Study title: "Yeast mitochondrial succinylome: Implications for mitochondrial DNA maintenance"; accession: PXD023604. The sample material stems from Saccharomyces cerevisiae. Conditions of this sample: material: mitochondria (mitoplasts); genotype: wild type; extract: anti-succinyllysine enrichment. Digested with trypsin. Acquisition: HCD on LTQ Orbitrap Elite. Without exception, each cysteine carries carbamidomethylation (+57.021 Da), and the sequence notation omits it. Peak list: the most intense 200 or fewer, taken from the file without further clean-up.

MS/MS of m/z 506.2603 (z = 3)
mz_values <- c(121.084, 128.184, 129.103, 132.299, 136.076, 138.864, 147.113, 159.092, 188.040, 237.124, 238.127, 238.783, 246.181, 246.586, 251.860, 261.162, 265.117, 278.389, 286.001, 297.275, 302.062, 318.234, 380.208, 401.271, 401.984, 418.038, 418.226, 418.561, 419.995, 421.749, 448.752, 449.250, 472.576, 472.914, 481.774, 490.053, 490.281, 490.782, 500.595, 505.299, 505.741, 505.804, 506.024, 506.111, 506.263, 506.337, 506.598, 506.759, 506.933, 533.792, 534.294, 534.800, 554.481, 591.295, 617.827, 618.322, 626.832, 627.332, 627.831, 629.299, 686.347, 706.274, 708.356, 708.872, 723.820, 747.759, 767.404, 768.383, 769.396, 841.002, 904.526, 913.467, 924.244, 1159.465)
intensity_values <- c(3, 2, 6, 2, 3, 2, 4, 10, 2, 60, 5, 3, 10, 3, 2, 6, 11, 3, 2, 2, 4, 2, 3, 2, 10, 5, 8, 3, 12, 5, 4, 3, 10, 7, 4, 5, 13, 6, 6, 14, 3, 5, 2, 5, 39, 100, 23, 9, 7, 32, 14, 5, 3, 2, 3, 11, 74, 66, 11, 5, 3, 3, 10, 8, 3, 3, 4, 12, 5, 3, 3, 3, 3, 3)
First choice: TYWSHSGRPGQLK 0.99
Formula: C68H101N21O19
Precursor error: +0.5 ppm
Share of listed intensity explained: 61%
Bond coverage: 7 of 12
Protein match: Large ribosomal subunit protein uL13m (MRPL23, Q12487)
Location: 76-88
Organism: Saccharomyces cerevisiae
Neutral mass: 1515.759 Da
Residues whose order the peaks leave open: S6-Q11
Labelled peaks:
- y1-H2O, 129.103
- imm. Y, 136.076
- y1, 147.113
- imm. W, 159.092
- a2, 237.124
- a2 isotope, 238.127
- b2, 265.117
- y11+++, 418.226
- y11+++ isotope, 418.561
- y8++, 421.749
- y12+++, 472.576
- y12+++ isotope, 472.914
- y9++, 490.281
- y9++ isotope, 490.782
- parent-NH3+++, 500.595
- parent+++, 506.263
- parent+++ isotope, 506.598
- parent+++ 2nd isotope, 506.933
- y10++, 533.792
- y10++ isotope, 534.294
- y10++ 2nd isotope, 534.800
- y11-H2O++, 617.827
- y11-NH3++, 618.322
- y11++, 626.832
- y11++ isotope, 627.332
- y11++ 2nd isotope, 627.831
- b11++, 629.299
- y12++, 708.356